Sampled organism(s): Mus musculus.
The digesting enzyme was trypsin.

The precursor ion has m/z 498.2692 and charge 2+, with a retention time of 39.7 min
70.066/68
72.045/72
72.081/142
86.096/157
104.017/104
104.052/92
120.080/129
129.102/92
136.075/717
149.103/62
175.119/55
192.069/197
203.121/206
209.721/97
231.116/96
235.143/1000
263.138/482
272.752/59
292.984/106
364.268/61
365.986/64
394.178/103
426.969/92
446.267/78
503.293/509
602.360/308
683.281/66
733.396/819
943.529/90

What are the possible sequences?
1. YVMVGLASR [99%]

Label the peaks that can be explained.
72.081 is Imm-V, 86.096 is Imm-L/I, 104.052 is Imm-M, 136.075 is Imm-Y, 175.119 is y_1+, 203.121 is internal VM-CO, 231.116 is internal VM, 235.143 is a_2+, 263.138 is b_2+, 394.178 is b_3+, 446.267 is y_4+, 503.293 is y_5+, 602.360 is y_6+, 733.396 is y_7+